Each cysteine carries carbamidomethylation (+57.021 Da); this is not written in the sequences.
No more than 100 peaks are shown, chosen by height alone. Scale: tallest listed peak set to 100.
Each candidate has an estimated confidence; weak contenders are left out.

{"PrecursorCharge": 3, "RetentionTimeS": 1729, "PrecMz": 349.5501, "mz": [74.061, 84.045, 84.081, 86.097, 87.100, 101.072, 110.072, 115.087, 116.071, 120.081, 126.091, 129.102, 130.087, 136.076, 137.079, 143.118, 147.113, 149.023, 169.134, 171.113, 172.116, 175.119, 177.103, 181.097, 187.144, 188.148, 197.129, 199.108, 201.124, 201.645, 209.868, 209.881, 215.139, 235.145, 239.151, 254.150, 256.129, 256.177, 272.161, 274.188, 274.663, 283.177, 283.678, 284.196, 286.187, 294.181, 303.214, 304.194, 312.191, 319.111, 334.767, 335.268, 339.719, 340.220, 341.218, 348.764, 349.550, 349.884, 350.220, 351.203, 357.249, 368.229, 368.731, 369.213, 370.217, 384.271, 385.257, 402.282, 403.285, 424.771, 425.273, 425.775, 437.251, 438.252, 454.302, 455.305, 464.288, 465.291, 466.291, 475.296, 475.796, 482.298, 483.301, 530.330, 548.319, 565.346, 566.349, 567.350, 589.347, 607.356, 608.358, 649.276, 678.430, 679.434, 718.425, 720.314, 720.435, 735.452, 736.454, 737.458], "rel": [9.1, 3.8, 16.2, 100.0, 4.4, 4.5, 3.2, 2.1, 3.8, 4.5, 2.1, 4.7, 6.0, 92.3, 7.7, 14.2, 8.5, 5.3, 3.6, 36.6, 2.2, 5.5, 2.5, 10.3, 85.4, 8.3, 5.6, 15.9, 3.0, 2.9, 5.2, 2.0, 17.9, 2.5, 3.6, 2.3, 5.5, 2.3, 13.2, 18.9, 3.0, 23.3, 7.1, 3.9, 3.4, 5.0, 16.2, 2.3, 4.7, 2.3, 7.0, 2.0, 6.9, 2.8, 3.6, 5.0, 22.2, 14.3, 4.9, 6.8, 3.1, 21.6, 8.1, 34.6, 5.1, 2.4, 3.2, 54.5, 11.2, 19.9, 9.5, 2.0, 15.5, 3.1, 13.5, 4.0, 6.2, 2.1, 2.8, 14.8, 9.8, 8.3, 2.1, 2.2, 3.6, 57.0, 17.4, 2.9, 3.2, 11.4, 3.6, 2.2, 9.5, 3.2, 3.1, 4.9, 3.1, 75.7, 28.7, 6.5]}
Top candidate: PTLGLYVRK
ID confidence: almost certain
Mods: none | Elemental formula: C49H83N13O12 | Calculated monoisotopic mass: 1045.6284 Da | Error: +0.1 ppm | Matched intensity: 86% | Bond coverage: 8 of 8 | From protein: Uncharacterized protein (H16_B1381, Q0K1F4) | Residues: 13-21 | Neutral mass: 1045.628 Da | Order taken from the database: none
Ions assigned:
  74.061 y1^2+
  84.081 K-NH3 immonium
  86.097 L/I immonium
  87.100 L/I immonium 13C
  129.102 y1-H2O
  130.087 y1-NH3
  136.076 Y immonium
  137.079 Y immonium 13C
  147.113 y1
  171.113 a2
  172.116 a2 13C
  181.097 b2-H2O
  187.144 internal TL-CO
  188.148 internal TL-CO 13C
  197.129 internal TL-H2O
  199.108 b2
  201.645 y3^2+
  215.139 internal TL
  254.150 internal TLG-H2O
  256.177 internal VR
  272.161 internal TLG
  274.663 y4-NH3^2+
  283.177 y4^2+
  283.678 y4^2+ 13C
  284.196 a3
  286.187 y2-NH3
  294.181 b3-H2O
  303.214 y2
  312.191 b3
  339.719 y5^2+
  340.220 y5^2+ 13C
  341.218 a4
  349.550 precursor^3+
  349.884 precursor^3+ 13C
  350.220 precursor^3+ 13C2
  351.203 b4-H2O
  368.229 y6^2+
  368.731 y6^2+ 13C
  369.213 b4
  370.217 b4 13C
  384.271 y3-H2O
  385.257 y3-NH3
  402.282 y3
  403.285 y3 13C
  424.771 y7^2+
  425.273 y7^2+ 13C
  425.775 y7^2+ 13C2
  454.302 a5
  455.305 a5 13C
  464.288 b5-H2O
  465.291 b5-H2O 13C
  466.291 y8-H2O^2+
  475.296 y8^2+
  475.796 y8^2+ 13C
  482.298 b5
  483.301 b5 13C
  548.319 y4-NH3
  565.346 y4
  566.349 y4 13C
  567.350 y4 13C2
  678.430 y5
  679.434 y5 13C
  718.425 y6-NH3
  735.452 y6
  736.454 y6 13C
  737.458 y6 13C2

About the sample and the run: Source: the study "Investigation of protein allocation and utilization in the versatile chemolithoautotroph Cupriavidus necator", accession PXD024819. Species sampled: Cupriavidus necator H16. Sample conditions: strain: H16 (DSM 428); genome: GCA_000009285.2; material: whole cells; setting: chemostat steady state; medium: minimal medium, ammonium limitation (fructose carbon source); dilution rate: 0.20 per hour. Digested with trypsin. Note that the data were acquired on Q Exactive HF with HCD fragmentation.